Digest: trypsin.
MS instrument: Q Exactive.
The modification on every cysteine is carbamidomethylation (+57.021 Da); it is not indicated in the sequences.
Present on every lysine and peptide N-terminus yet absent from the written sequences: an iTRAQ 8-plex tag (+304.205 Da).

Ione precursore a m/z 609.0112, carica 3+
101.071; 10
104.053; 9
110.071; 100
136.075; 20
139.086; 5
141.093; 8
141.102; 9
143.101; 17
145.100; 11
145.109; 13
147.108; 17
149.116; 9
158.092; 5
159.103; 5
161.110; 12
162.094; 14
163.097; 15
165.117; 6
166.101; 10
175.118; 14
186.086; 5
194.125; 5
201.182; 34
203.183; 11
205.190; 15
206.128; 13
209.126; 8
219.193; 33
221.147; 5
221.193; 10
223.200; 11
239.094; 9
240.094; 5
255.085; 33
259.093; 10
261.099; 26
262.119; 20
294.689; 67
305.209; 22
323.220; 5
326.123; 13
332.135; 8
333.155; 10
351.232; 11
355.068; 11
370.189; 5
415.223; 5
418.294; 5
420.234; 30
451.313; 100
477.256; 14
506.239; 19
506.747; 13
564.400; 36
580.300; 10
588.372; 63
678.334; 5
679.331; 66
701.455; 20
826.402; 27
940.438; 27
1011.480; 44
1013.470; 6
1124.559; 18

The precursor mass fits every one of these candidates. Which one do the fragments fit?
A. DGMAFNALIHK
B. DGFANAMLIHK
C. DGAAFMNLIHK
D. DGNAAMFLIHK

A, peptide DGMAFNALIHK. Match counts for b and y ions: 12 for A, 9 for B, 9 for C and 9 for D.

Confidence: 99%
Assignments: [(104.053, "immonium M"), (110.071, "immonium H"), (158.092, "int(NA-CO)"), (186.086, "int(NA)"), (294.689, "y_2^2+"), (305.209, "tag ion"), (333.155, "int(AFN)"), (351.232, "y_3^2+"), (420.234, "b_1"), (451.313, "y_1"), (477.256, "b_2"), (580.300, "a_3"), (588.372, "y_2"), (679.331, "b_4"), (701.455, "y_3"), (826.402, "b_5"), (940.438, "b_6"), (1011.480, "b_7"), (1124.559, "b_8")]